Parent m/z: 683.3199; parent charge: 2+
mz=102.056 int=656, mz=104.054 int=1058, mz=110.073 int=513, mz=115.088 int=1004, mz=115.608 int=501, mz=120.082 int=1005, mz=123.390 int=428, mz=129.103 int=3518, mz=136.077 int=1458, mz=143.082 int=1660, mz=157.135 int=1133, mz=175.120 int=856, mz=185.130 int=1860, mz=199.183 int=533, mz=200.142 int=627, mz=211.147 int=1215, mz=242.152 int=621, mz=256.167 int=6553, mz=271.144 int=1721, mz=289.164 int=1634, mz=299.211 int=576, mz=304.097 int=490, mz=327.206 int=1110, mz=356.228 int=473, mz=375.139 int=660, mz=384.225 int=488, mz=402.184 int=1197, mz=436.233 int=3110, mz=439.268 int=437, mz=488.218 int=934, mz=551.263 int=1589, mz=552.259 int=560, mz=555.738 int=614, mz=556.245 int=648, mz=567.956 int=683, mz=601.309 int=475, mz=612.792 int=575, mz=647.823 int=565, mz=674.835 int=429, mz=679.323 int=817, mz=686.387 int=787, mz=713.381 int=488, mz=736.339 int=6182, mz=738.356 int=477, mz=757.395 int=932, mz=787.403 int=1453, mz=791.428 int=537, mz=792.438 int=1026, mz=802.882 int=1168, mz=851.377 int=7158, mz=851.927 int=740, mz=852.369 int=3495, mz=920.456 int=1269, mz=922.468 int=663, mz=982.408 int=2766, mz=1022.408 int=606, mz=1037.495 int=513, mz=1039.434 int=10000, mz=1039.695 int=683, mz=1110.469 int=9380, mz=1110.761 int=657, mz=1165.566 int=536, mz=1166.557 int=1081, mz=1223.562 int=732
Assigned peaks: 104.054 = imm M; 115.088 = a2; 120.082 = imm F; 143.082 = b2; 157.135 = int AI-CO; 175.120 = y1; 185.130 = int AI; 242.152 = int IAG; 256.167 = b3; 289.164 = y3; 299.211 = a4; 304.097 = int GMD; 327.206 = b4; 375.139 = int AGMD; 384.225 = b5; 436.233 = y4; 551.263 = y5; 555.738 = y11 2+; 556.245 = y11 2+ M+1; 679.323 = y6; 736.339 = y7; 851.377 = y8; 982.408 = y9; 1022.408 = y10-NH3; 1039.434 = y10; 1110.469 = y11; 1223.562 = y12
Suggested sequence: AAIAGMDGQDFGGR
Assignment confidence: almost certain, 99%
Theoretical neutral mass: 1364.6143 Da
Precursor mass error: +8.0 ppm
Matched intensity: 65%
Bonds covered: 11 of 13
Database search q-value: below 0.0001
Source protein: RNA-binding protein (C3Y92_00270, A0A4P6HWZ9)
Precursor neutral mass: 1364.625 Da

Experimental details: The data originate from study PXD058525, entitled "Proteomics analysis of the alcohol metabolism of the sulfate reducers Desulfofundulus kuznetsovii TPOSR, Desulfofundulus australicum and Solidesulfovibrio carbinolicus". Conditions of this sample: material: cells; genotype: wild type; treatment: electron donor: ethanol; dose: 20 mM; medium: sulfate basal medium with cobalt and vitamin B12; time: mid-exponential phase. Proteolytic enzyme: trypsin. Instrument: Orbitrap Exploris 480 (fragmentation by HCD).